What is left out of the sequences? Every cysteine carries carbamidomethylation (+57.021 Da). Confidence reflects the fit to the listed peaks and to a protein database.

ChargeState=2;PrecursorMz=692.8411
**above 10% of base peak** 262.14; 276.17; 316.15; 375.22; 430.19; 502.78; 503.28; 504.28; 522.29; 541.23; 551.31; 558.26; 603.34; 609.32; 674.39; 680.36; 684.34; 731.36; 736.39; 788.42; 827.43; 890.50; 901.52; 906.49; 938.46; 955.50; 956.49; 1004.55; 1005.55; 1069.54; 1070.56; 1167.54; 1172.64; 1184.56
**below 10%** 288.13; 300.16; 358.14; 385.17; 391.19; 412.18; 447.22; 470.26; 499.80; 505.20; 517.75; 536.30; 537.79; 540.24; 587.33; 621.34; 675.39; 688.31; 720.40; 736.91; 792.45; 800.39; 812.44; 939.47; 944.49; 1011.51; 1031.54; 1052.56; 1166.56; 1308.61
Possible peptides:
1. SLN(+0.98)NQFASFIDK 0.99
Modifications: deamidation on N3 | Chemical formula: C62H93N15O21 | Calculated mass: 1383.6670 Da | Precursor error: +0.4 ppm | Bonds covered: 9 of 11 | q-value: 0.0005 | From protein: Keratin, type II cytoskeletal 1 (KRT1, P04264) | Position in protein: 186-197 | Protein's organism: Homo sapiens | Stretches of unproven order: S1-L2, D11-K12
What each peak is:
ion	m/z
y2	262.14
b3	316.15
int N(+0.98)NQ	358.14
y3	375.22
b4-H2O	412.18
b4	430.19
y4-H2O	504.28
int N(+0.98)NQF	505.20
y4	522.29
b5-H2O	540.24
b5-NH3	541.23
b5	558.26
y5	609.32
y6	680.36
y7	827.43
y8-NH3	938.46
y8	955.50
y9	1069.54
y10-H2O	1166.56
y10-NH3	1167.54
y10	1184.56

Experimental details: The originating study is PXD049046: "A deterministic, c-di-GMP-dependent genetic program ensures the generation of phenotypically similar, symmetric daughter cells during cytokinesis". Species of origin: Myxococcus xanthus. Recorded for this sample: material: cells; treatment: biotin 100 µM and cephalexin 35 µg/ml; time: 4 h; medium: 1% CTT liquid medium; extract: streptavidin enrichment of biotinylated proteins, on-bead tryptic digest. The enzyme used for digestion was trypsin. Instrument: Orbitrap Exploris 480; fragmentation: HCD.